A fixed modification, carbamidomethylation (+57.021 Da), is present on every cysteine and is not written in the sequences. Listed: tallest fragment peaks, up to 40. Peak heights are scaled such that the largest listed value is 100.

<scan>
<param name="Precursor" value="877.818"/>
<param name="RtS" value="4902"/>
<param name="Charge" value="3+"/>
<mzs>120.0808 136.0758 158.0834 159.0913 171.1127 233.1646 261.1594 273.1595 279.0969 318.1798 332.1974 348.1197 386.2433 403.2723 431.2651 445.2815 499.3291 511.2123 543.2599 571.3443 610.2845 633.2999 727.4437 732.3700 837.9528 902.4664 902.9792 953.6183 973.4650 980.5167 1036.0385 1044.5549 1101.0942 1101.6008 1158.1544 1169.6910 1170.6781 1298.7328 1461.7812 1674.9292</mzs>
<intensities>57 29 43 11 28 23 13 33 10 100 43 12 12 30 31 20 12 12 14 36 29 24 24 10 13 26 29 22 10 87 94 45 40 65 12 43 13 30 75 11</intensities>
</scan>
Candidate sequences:
- VAFLLQGVENVYETDLLRPVIDK, 99%
PTMs: none
Calculated monoisotopic mass: 2630.4320 Da
Intensity explained: 78%
Cleavages seen: 13 of 22
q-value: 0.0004
Measured neutral mass: 2630.432 Da
What each peak is:
* 120.08 = imm. F
* 136.08 = imm. Y
* 171.11 = b2
* 233.16 = int(FL-CO)
* 261.16 = int(FL)
* 318.18 = b3
* 332.20 = int(AFL)
* 403.27 = a4
* 431.27 = b4
* 445.28 = int(AFLL)
* 571.34 = y5
* 727.44 = y6
* 837.95 = y14^2
* 902.47 = y15^2
* 953.62 = y8
* 980.52 = y17^2
* 1036.04 = y18-NH3^2
* 1044.55 = y18^2
* 1101.09 = y19^2
* 1101.60 = y19^2 13C
* 1169.69 = y10
* 1298.73 = y11
* 1461.78 = y12
* 1674.93 = y14

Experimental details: Proteolysis: trypsin. Fragment spectra were generated by HCD and measured on Q Exactive.